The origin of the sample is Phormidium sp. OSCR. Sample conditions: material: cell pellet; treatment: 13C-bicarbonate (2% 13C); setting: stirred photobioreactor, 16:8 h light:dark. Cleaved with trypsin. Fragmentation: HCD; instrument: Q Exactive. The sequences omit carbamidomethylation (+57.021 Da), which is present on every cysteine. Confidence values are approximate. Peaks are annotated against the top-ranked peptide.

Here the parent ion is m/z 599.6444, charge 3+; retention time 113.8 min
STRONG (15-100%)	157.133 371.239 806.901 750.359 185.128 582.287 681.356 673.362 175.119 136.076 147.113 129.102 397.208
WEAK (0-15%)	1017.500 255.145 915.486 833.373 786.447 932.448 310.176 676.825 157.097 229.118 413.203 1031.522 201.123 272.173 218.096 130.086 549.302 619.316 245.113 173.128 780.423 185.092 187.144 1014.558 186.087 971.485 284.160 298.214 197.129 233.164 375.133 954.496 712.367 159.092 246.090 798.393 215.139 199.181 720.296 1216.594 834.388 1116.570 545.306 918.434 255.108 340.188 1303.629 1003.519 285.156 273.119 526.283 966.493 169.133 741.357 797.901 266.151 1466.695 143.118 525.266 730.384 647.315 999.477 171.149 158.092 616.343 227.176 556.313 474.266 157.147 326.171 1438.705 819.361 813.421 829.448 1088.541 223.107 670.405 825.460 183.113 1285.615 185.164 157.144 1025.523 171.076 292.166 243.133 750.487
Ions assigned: 147.11 -> y1 +K | 310.18 -> y2 +Y | 397.21 -> y3 +S | 525.27 -> y4 +Q | 582.29 -> y5 +G | 681.36 -> y6 +V | 780.42 -> y7 +V | 966.49 -> y9 +GE | 619.32 -> y11^2+ +RD | 676.83 -> y12^2+ +D | 750.36 -> y13^2+ +F | 806.90 -> y14^2+ +L | 185.13 -> b2 +AI | 298.21 -> b3 +L | 1017.50 -> b9 | 1116.57 -> b10 +V | 129.10 -> y1-H2O | 130.09 -> y1-NH3 | 292.17 -> y2-H2O | 741.36 -> y13-H2O^2+ | 797.90 -> y14-H2O^2+ | 798.39 -> y14-NH3^2+ | 813.42 -> b7-H2O | 157.13 -> a2 | 157.10 -> int VG | 158.09 -> int GQ-CO | 186.09 -> int GQ | 199.18 -> int IL-CO | 201.12 -> int EV-CO | 227.18 -> int IL | 229.12 -> int EV | 255.11 -> int GQS-H2O | 273.12 -> int GQS | 285.16 -> int VGQ | 136.08 -> imm Y
Proposed peptide: AILFDRDGEVVGQSYK, probability 0.99
Modified residues: none
Molecular formula: C80H125N21O26
Calculated mass: 1795.9105 Da
Matched intensity: 55%
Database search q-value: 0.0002
Stretches of unproven order: A1-I2, R6-D7, G8-E9